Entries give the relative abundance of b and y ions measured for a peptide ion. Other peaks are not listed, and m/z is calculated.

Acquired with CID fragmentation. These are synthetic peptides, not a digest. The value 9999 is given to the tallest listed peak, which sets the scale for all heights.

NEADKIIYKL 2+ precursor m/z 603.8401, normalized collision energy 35
<pre>
mz:244.093 ab:3376 (b2)
mz:260.197 ab:2986 (y2)
mz:279.630 ab:390 (b5(2+))
mz:315.130 ab:1688 (b3)
mz:389.265 ab:130 (y6(2+))
mz:423.260 ab:4545 (y3)
mz:430.157 ab:1948 (b4)
mz:446.779 ab:130 (y7(2+))
mz:474.245 ab:260 (b8(2+))
mz:482.297 ab:3376 (y8(2+))
mz:536.344 ab:2337 (y4)
mz:538.293 ab:4025 (b9(2+))
mz:546.819 ab:6103 (y9(2+))
mz:558.252 ab:1428 (b5)
mz:649.428 ab:1428 (y5)
mz:671.336 ab:2597 (b6)
mz:777.523 ab:3506 (y6)
mz:784.420 ab:8183 (b7)
mz:892.550 ab:3376 (y7)
mz:947.483 ab:9999 (b8)
mz:963.587 ab:6620 (y8)
mz:1075.578 ab:649 (b9)
mz:1092.630 ab:130 (y9)
</pre>

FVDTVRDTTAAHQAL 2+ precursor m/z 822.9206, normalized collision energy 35
<pre>
mz:331.198 ab:100 (y3)
mz:468.257 ab:800 (y4)
mz:539.294 ab:500 (y5)
mz:610.331 ab:300 (y6)
mz:642.339 ab:900 (y12(2+))
mz:657.826 ab:2099 (b12(2+))
mz:699.852 ab:700 (y13(2+))
mz:711.378 ab:200 (y7)
mz:718.388 ab:200 (b6)
mz:721.855 ab:9999 (b13(2+))
mz:749.386 ab:500 (y14(2+))
mz:757.373 ab:8598 (b14(2+))
mz:812.426 ab:200 (y8)
mz:833.415 ab:600 (b7)
mz:927.453 ab:200 (y9)
mz:934.463 ab:300 (b8)
mz:1035.510 ab:400 (b9)
mz:1083.554 ab:200 (y10)
mz:1106.548 ab:1300 (b10)
mz:1177.585 ab:3000 (b11)
mz:1314.644 ab:1400 (b12)
</pre>

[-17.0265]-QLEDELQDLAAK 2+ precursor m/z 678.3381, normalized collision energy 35
<pre>
mz:218.150 ab:2099 (y2)
mz:225.123 ab:500 (b2)
mz:289.187 ab:3999 (y3)
mz:354.166 ab:1400 (b3)
mz:402.271 ab:1300 (y4)
mz:469.193 ab:2099 (b4)
mz:501.759 ab:500 (y9(2+))
mz:517.298 ab:7201 (y5)
mz:566.280 ab:1700 (y10(2+))
mz:598.235 ab:7299 (b5)
mz:645.357 ab:9999 (y6)
mz:711.320 ab:7402 (b6)
mz:758.441 ab:8100 (y7)
mz:839.378 ab:1200 (b7)
mz:887.483 ab:1600 (y8)
mz:954.405 ab:2400 (b8)
mz:1002.510 ab:3000 (y9)
mz:1067.489 ab:4499 (b9)
mz:1138.526 ab:6899 (b10)
mz:1209.563 ab:3601 (b11)
</pre>

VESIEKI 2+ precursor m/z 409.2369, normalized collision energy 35
<pre>
mz:132.102 ab:600 (y1)
mz:229.118 ab:5097 (b2)
mz:260.197 ab:400 (y2)
mz:316.150 ab:700 (b3)
mz:343.690 ab:800 (b6(2+))
mz:359.703 ab:100 (y6(2+))
mz:389.239 ab:600 (y3)
mz:429.234 ab:200 (b4)
mz:502.324 ab:500 (y4)
mz:558.277 ab:400 (b5)
mz:589.356 ab:9999 (y5)
mz:686.372 ab:1600 (b6)
mz:718.398 ab:600 (y6)
</pre>

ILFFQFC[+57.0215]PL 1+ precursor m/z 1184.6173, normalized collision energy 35
<pre>
mz:389.185 ab:200 (y3)
mz:521.312 ab:100 (b4)
mz:536.254 ab:400 (y4)
mz:649.371 ab:1000 (b5)
mz:664.312 ab:400 (y5)
mz:796.439 ab:2199 (b6)
mz:811.381 ab:1100 (y6)
mz:956.470 ab:9999 (b7)
mz:958.449 ab:500 (y7)
mz:1053.523 ab:2500 (b8)
mz:1071.533 ab:800 (y8)
</pre>

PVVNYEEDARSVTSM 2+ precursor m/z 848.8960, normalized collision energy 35
<pre>
mz:296.197 ab:1400 (b3)
mz:338.138 ab:1400 (y3)
mz:410.240 ab:1800 (b4)
mz:437.206 ab:200 (y4)
mz:498.227 ab:100 (y9(2+))
mz:524.238 ab:800 (y5)
mz:573.303 ab:2500 (b5)
mz:587.280 ab:2099 (b10(2+))
mz:630.796 ab:5200 (b11(2+))
mz:644.280 ab:200 (y11(2+))
mz:680.340 ab:7597 (y6)
mz:701.301 ab:400 (y12(2+))
mz:702.346 ab:2099 (b6)
mz:730.854 ab:6699 (b13(2+))
mz:750.835 ab:700 (y13(2+))
mz:751.377 ab:9999 (y7)
mz:774.370 ab:4399 (b14(2+))
mz:800.370 ab:200 (y14(2+))
mz:831.388 ab:4899 (b7)
mz:866.404 ab:4199 (y8)
mz:946.415 ab:5297 (b8)
mz:995.446 ab:5898 (y9)
mz:1017.452 ab:1200 (b9)
mz:1124.489 ab:8700 (y10)
mz:1173.553 ab:3899 (b10)
mz:1260.585 ab:1100 (b11)
mz:1287.552 ab:4299 (y11)
mz:1359.654 ab:7402 (b12)
mz:1401.595 ab:6801 (y12)
mz:1460.702 ab:900 (b13)
mz:1500.663 ab:5800 (y13)
mz:1599.732 ab:300 (y14)
</pre>

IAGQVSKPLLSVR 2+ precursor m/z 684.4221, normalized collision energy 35
<pre>
mz:242.150 ab:100 (b3)
mz:274.187 ab:200 (y2)
mz:342.724 ab:200 (y6(2+))
mz:361.219 ab:900 (y3)
mz:370.208 ab:1100 (b4)
mz:391.232 ab:100 (b8(2+))
mz:406.771 ab:400 (y7(2+))
mz:450.287 ab:200 (y8(2+))
mz:469.277 ab:900 (b5)
mz:474.303 ab:600 (y4)
mz:499.821 ab:300 (y9(2+))
mz:556.309 ab:400 (b6)
mz:563.851 ab:600 (y10(2+))
mz:587.388 ab:300 (y5)
mz:592.362 ab:6098 (y11(2+))
mz:597.366 ab:200 (b12(2+))
mz:627.880 ab:4099 (y12(2+))
mz:812.535 ab:2500 (y7)
mz:894.541 ab:200 (b9)
mz:899.567 ab:9999 (y8)
mz:998.636 ab:3601 (y9)
mz:1007.625 ab:500 (b10)
mz:1094.657 ab:100 (b11)
mz:1126.694 ab:100 (y10)
mz:1183.716 ab:500 (y11)
mz:1193.725 ab:400 (b12)
</pre>

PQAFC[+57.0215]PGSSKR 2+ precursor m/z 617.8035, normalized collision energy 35
<pre>
mz:175.119 ab:100 (y1)
mz:226.119 ab:3798 (b2)
mz:297.156 ab:2700 (b3)
mz:303.214 ab:500 (y2)
mz:390.246 ab:500 (y3)
mz:396.195 ab:200 (y7(2+))
mz:444.224 ab:1700 (b4)
mz:469.729 ab:200 (y8(2+))
mz:477.278 ab:500 (y4)
mz:505.248 ab:900 (y9(2+))
mz:530.748 ab:300 (b10(2+))
mz:534.299 ab:800 (y5)
mz:569.277 ab:1800 (y10(2+))
mz:604.255 ab:2800 (b5)
mz:631.352 ab:9999 (y6)
mz:701.308 ab:100 (b6)
mz:758.329 ab:100 (b7)
mz:791.383 ab:6000 (y7)
mz:845.361 ab:200 (b8)
mz:932.393 ab:100 (b9)
mz:938.451 ab:5297 (y8)
mz:1009.488 ab:8998 (y9)
mz:1060.488 ab:1500 (b10)
mz:1137.547 ab:300 (y10)
</pre>

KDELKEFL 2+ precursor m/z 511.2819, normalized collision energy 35
<pre>
mz:244.129 ab:1200 (b2)
mz:268.658 ab:200 (y4(2+))
mz:279.170 ab:3100 (y2)
mz:307.679 ab:200 (b5(2+))
mz:325.200 ab:200 (y5(2+))
mz:372.200 ab:700 (b6(2+))
mz:373.172 ab:1000 (b3)
mz:389.721 ab:1200 (y6(2+))
mz:408.213 ab:400 (y3)
mz:445.735 ab:9999 (b7(2+))
mz:447.234 ab:300 (y7(2+))
mz:486.256 ab:2300 (b4)
mz:536.308 ab:1700 (y4)
mz:614.351 ab:3501 (b5)
mz:649.392 ab:2300 (y5)
mz:743.393 ab:2199 (b6)
mz:778.435 ab:3601 (y6)
mz:890.462 ab:1999 (b7)
mz:893.461 ab:7699 (y7)
</pre>

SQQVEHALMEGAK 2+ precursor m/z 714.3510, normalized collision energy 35
<pre>
mz:216.098 ab:600 (b2)
mz:275.171 ab:1600 (y3)
mz:344.156 ab:1999 (b3)
mz:390.685 ab:200 (b7(2+))
mz:404.214 ab:1700 (y4)
mz:428.721 ab:200 (y8(2+))
mz:443.225 ab:1000 (b4)
mz:493.242 ab:200 (y9(2+))
mz:512.748 ab:100 (b9(2+))
mz:535.254 ab:2900 (y5)
mz:542.776 ab:800 (y10(2+))
mz:572.267 ab:900 (b5)
mz:577.269 ab:300 (b10(2+))
mz:605.780 ab:500 (b11(2+))
mz:606.806 ab:3300 (y11(2+))
mz:641.298 ab:700 (b12(2+))
mz:648.339 ab:2500 (y6)
mz:670.835 ab:1200 (y12(2+))
mz:709.326 ab:200 (b6)
mz:719.376 ab:900 (y7)
mz:780.363 ab:1899 (b7)
mz:856.435 ab:6899 (y8)
mz:893.448 ab:2400 (b8)
mz:985.477 ab:9999 (y9)
mz:1024.488 ab:2500 (b9)
mz:1084.546 ab:6000 (y10)
mz:1153.531 ab:3200 (b10)
mz:1210.552 ab:800 (b11)
mz:1212.604 ab:2700 (y11)
mz:1281.589 ab:2400 (b12)
</pre>

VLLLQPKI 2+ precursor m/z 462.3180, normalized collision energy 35
<pre>
mz:213.160 ab:3899 (b2)
mz:260.197 ab:200 (y2)
mz:326.244 ab:1800 (b3)
mz:356.242 ab:700 (y6(2+))
mz:357.250 ab:1800 (y3)
mz:396.771 ab:200 (b7(2+))
mz:412.784 ab:100 (y7(2+))
mz:439.328 ab:1300 (b4)
mz:485.308 ab:1300 (y4)
mz:567.386 ab:1400 (b5)
mz:598.392 ab:2700 (y5)
mz:711.476 ab:9999 (y6)
mz:792.534 ab:600 (b7)
mz:824.560 ab:400 (y7)
</pre>

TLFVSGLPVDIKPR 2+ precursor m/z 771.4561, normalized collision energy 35
<pre>
mz:272.172 ab:500 (y2)
mz:362.207 ab:800 (b3)
mz:400.267 ab:600 (y3)
mz:412.753 ab:300 (y7(2+))
mz:461.276 ab:200 (b4)
mz:513.351 ab:3401 (y4)
mz:541.322 ab:500 (y10(2+))
mz:548.308 ab:200 (b5)
mz:590.856 ab:800 (y11(2+))
mz:605.329 ab:500 (b6)
mz:628.378 ab:500 (y5)
mz:664.390 ab:2300 (y12(2+))
mz:718.413 ab:1400 (b7)
mz:720.932 ab:200 (y13(2+))
mz:727.446 ab:300 (y6)
mz:815.466 ab:100 (b8)
mz:824.499 ab:9999 (y7)
mz:914.535 ab:200 (b9)
mz:937.583 ab:900 (y8)
mz:994.604 ab:2700 (y9)
mz:1029.562 ab:900 (b10)
mz:1081.636 ab:3798 (y10)
mz:1142.646 ab:300 (b11)
mz:1180.705 ab:900 (y11)
mz:1270.741 ab:100 (b12)
mz:1327.773 ab:400 (y12)
</pre>